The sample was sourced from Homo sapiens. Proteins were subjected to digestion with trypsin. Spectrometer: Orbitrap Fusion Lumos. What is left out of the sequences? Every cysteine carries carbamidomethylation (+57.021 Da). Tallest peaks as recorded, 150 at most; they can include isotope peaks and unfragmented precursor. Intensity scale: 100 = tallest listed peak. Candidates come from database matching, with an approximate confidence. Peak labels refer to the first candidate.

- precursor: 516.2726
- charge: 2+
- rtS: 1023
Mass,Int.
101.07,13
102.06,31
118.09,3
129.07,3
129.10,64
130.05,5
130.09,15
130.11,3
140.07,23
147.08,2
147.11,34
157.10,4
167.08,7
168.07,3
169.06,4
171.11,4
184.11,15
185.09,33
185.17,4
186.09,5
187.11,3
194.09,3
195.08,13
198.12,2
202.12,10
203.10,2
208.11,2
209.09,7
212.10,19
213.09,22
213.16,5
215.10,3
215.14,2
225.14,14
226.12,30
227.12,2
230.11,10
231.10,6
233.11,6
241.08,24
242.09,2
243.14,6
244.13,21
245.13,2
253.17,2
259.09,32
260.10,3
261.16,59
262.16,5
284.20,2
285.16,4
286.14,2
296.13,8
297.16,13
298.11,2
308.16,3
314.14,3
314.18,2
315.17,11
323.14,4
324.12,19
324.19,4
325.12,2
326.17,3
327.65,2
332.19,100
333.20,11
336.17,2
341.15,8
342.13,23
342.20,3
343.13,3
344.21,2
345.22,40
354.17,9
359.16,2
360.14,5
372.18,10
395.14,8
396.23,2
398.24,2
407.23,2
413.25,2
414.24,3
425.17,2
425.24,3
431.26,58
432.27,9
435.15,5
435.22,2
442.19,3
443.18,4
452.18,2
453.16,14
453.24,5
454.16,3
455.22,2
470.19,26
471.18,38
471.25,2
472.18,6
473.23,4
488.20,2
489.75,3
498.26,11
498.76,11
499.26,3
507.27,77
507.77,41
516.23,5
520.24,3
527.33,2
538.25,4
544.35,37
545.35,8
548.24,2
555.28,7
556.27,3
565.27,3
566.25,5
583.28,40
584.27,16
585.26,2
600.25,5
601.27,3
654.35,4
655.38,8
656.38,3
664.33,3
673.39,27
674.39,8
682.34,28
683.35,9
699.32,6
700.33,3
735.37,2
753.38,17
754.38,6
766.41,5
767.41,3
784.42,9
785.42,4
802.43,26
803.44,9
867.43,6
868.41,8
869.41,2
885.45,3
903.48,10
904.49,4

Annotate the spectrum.
| m/z | ion |
|---|---|
| 147.11 | y1 +K |
| 261.16 | y2 +N |
| 332.19 | y3 +A |
| 431.26 | y4 +V |
| 544.35 | y5 +L |
| 673.39 | y6 +E |
| 802.43 | y7 +E |
| 903.48 | y8 +T |
| 230.11 | b2 +QT |
| 359.16 | b3 +E |
| 488.20 | b4 +E |
| 129.10 | y1-H2O |
| 130.09 | y1-NH3 |
| 243.14 | y2-H2O |
| 244.13 | y2-NH3 |
| 314.18 | y3-H2O |
| 315.17 | y3-NH3 |
| 414.24 | y4-NH3 |
| 655.38 | y6-H2O |
| 784.42 | y7-H2O |
| 212.10 | b2-H2O |
| 213.09 | b2-NH3 |
| 341.15 | b3-H2O |
| 342.13 | b3-NH3 |
| 470.19 | b4-H2O |
| 471.18 | b4-NH3 |
| 583.28 | b5-H2O |
| 682.34 | b6-H2O |
| 753.38 | b7-H2O |
| 867.43 | b8-H2O |
| 868.41 | b8-NH3 |
| 101.07 | a1 |
| 202.12 | a2 |
| 507.27 | precursor-H2O++ |
| 171.11 | int. VA |
| 185.17 | int. LV-CO |
| 186.09 | int. AN |
| 203.10 | int. TE-CO |
| 213.16 | int. LV |
| 231.10 | int. TE |
| 241.08 | int. EE-H2O |
| 259.09 | int. EE |
| 284.20 | int. LVA |
| 285.16 | int. VAN |
| 342.20 | int. ELV |
| 354.17 | int. EEL-H2O |
| 360.14 | int. TEE |
| 372.18 | int. EEL |
| 398.24 | int. LVAN |
| 471.25 | int. EELV |
| 473.23 | int. TEEL |
| 102.06 | imm. E |
| 130.11 | y1-H2O iso1 |
| 242.09 | int. EE-H2O iso1 |
| 245.13 | y2-NH3 iso1 |
| 260.10 | int. EE iso1 |
| 262.16 | y2 iso1 |
| 333.20 | y3 iso1 |
| 343.13 | b3-NH3 iso1 |
| 432.27 | y4 iso1 |
| 472.18 | b4-NH3 iso1 |
| 507.77 | precursor-H2O++ iso1 |
| 545.35 | y5 iso1 |
| 656.38 | y6-H2O iso1 |
| 674.39 | y6 iso1 |
| 683.35 | b6-H2O iso1 |
| 754.38 | b7-H2O iso1 |
| 785.42 | y7-H2O iso1 |
| 803.44 | y7 iso1 |
| 869.41 | b8-NH3 iso1 |
| 904.49 | y8 iso1 |

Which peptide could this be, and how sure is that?
- QTEELVANK - 99%

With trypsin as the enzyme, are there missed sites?
Count: 0.

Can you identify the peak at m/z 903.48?
The peak at m/z 903.48 is y8: the last 8 residues (TEELVANK), charge 1+.